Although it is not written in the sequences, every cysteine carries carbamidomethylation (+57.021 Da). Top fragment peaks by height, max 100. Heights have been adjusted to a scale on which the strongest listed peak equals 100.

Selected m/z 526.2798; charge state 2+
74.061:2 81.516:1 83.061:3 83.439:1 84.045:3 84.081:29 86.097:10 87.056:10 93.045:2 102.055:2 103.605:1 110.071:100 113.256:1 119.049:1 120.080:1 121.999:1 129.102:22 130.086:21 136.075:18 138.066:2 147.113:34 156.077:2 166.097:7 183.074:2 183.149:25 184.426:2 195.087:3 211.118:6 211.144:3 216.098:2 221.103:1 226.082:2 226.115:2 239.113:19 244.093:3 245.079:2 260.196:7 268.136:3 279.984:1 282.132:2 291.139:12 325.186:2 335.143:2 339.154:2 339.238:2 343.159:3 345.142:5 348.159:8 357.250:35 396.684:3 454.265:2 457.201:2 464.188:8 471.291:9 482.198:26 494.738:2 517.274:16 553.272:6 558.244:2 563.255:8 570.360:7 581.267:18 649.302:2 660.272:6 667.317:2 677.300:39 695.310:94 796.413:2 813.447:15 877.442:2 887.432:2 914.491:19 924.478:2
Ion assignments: {"T immonium": 74.06, "E-H2O immonium": 84.05, "K-NH3 immonium": 84.08, "L/I immonium": 86.10, "N immonium": 87.06, "E immonium": 102.06, "H immonium": 110.07, "y(1)-H2O": 129.10, "y(1)-NH3": 130.09, "y(1)": 147.11, "internal PI-CO": 183.15, "a(2)": 211.12, "internal PI": 211.14, "internal TN": 216.10, "b(2)-H2O": 221.10, "internal NE-H2O": 226.08, "b(2)": 239.11, "internal NE": 244.09, "y(2)": 260.20, "b(5)-H2O(2+)": 282.13, "b(5)(2+)": 291.14, "internal NPI": 325.19, "b(3)-H2O": 335.14, "b(6)-H2O(2+)": 339.15, "y(3)-H2O": 339.24, "internal NEV": 343.16, "internal TNE": 345.14, "b(6)(2+)": 348.16, "y(3)": 357.25, "b(7)(2+)": 396.68, "y(4)-NH3": 454.27, "internal NEVN": 457.20, "b(4)-H2O": 464.19, "y(4)": 471.29, "b(4)": 482.20, "prec-H2O(2+)": 517.27, "a(5)": 553.27, "b(5)-H2O": 563.26, "y(5)": 570.36, "b(5)": 581.27, "a(6)": 667.32, "b(6)-H2O": 677.30, "b(6)": 695.31, "y(7)-NH3": 796.41, "y(7)": 813.45, "b(8)-H2O": 887.43, "y(8)": 914.49}
Rank 1: HTNEVNPIK - confident, 99%
Modified residues: none | Chemical formula: C45H74N14O15 | Theoretical neutral mass: 1050.5458 Da | Precursor mass error: -0.7 ppm | Explained intensity: 90% | Cleavages seen: 7 of 8 | From protein: VWFA domain-containing protein (MEDL_41568, A0A8S3T3Z8) | Location: 211-219 | Protein's organism: Mytilus edulis

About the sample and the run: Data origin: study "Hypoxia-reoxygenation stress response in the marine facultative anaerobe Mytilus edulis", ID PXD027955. Source organism: Mytilus edulis. Experimental condition: material: digestive gland mitochondria; extract: phosphoprotein enrichment; treatment: normoxic control. Proteolysis was carried out with trypsin. Data acquired on Q Exactive.